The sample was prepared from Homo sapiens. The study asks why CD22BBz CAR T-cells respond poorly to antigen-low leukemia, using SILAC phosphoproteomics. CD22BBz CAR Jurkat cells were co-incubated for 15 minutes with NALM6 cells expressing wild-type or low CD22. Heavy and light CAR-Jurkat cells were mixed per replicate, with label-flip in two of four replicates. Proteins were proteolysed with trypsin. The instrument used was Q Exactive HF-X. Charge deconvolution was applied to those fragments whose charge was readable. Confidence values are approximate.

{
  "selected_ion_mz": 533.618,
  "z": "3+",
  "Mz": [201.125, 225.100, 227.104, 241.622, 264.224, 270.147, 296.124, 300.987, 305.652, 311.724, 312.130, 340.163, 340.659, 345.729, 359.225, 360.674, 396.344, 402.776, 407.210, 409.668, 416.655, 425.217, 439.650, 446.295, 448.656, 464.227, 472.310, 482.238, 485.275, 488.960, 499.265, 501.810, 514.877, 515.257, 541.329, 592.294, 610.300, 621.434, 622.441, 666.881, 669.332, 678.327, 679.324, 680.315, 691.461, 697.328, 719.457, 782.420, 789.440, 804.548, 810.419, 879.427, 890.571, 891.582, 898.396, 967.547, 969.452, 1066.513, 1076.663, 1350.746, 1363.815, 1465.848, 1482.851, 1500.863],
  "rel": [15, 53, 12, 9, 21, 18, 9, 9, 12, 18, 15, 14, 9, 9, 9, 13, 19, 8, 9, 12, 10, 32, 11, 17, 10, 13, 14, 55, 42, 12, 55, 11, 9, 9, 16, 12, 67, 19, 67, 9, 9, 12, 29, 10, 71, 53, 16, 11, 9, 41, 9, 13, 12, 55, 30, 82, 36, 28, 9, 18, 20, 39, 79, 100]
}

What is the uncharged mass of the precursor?
Neutral mass: 1597.832 Da; formula: (m/z − 1.00728) × 3.

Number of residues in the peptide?
Residues: 14.

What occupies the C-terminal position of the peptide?
Lysine, K.

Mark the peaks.
* 264.224 = y2 +IK(+4)
* 396.344 = y3 +K(+4)
* 622.441 = y5 +PE
* 311.724 = y5^2
* 789.440 = y6 +S(ph)
* 225.100 = b2 +HS
* 312.130 = b3 +S
* 425.217 = b4 +L
* 482.238 = b5 +G
* 241.622 = b5^2
* 610.300 = b6 +Q
* 305.652 = b6^2
* 697.328 = b7 +S
* 810.419 = b8 +L
* 691.461 = y6-H3PO4
* 804.548 = y7-H3PO4
* 402.776 = y7-H3PO4^2
* 891.582 = y8-H3PO4
* 446.295 = y8-H3PO4^2
* 1076.663 = y10-H3PO4
* 1363.815 = y13-H3PO4
* 407.210 = b4-H2O
* 464.227 = b5-H2O
* 679.324 = b7-H2O
* 340.163 = b7-H2O^2
* 340.659 = b7-NH3^2
* 1350.746 = b13-H3PO4
* 669.332 = a7
* 782.420 = a8
* 201.125 = int. SL
* 227.104 = int. PE
* 359.225 = int. PEK(+4)
* 472.310 = int. PEK(+4)I

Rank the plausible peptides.
HSSLGQSLS(ph)PEK(+4)IK(+4)
Est. probability: 0.99

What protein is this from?
Retroelement silencing factor 1 (RESF1, Q9HCM1), residues 1350 to 1363.

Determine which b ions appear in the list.
b2, b3, b4, b5, b6, b7 and b8.

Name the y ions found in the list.
y2, y3, y5 and y6.

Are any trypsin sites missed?
The peptide contains none.